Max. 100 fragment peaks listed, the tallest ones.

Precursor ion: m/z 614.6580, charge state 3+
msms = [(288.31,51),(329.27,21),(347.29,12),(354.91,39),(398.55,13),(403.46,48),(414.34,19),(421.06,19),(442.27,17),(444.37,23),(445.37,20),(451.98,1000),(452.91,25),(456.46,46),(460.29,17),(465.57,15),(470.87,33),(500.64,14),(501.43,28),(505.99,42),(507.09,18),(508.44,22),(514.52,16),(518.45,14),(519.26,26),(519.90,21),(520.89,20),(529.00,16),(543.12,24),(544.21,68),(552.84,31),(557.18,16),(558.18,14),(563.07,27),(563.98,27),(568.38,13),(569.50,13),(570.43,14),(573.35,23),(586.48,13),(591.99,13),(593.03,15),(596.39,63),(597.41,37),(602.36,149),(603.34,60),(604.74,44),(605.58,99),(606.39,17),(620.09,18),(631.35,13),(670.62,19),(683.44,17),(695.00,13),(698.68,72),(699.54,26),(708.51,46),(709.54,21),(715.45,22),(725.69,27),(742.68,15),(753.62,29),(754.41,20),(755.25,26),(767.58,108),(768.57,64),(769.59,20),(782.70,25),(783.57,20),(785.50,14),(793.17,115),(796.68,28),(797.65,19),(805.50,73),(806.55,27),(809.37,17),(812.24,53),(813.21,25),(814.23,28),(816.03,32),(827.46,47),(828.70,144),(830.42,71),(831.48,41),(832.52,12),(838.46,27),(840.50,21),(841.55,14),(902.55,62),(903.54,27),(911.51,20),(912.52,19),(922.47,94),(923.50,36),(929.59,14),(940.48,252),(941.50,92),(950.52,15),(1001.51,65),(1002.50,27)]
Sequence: SVAPVDEELPPPPPELR - high, 99%
Chemical formula: C83H132N20O27 | Theoretical neutral mass: 1840.9571 Da | Precursor error: -2.7 ppm | Matched intensity: 46% | Bonds covered: 7 of 16 | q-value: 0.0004 | Neutral mass: 1840.952 Da | Residues the ladder does not order: S1-V2, P4-E8, P12-E15, L16-R17
Annotated peaks: 288.31 [y2]; 451.98 [y8^2]; 508.44 [y9^2]; 708.51 [y6]; 709.54 [y6 iso1]; 793.17 [y14^2]; 805.50 [y7]; 806.55 [y7 iso1]; 827.46 [b8]; 828.70 [y15^2]; 902.55 [y8]; 903.54 [y8 iso1]; 922.47 [b9-H2O]; 923.50 [b9-H2O iso1]; 940.48 [b9]; 941.50 [b9 iso1]

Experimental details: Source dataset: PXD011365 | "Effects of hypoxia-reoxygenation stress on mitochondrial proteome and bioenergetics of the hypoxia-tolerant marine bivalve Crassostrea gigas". The sample was prepared from Magallana gigas. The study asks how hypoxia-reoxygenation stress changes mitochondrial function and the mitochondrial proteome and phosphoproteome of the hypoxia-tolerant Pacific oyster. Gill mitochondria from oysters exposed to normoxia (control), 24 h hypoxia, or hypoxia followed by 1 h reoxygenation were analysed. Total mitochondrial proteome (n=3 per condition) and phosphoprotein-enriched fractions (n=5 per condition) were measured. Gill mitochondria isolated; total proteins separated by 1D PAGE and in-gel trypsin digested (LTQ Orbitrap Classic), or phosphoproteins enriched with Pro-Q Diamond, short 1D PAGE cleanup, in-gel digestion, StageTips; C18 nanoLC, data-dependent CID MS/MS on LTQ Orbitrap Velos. Experimental condition: material: gill mitochondria; extract: phosphoprotein-enriched mitochondrial proteins. Proteolysis was carried out with trypsin. Dissociation method: CID. MS2 resolution: low (0.5 m/z tolerance).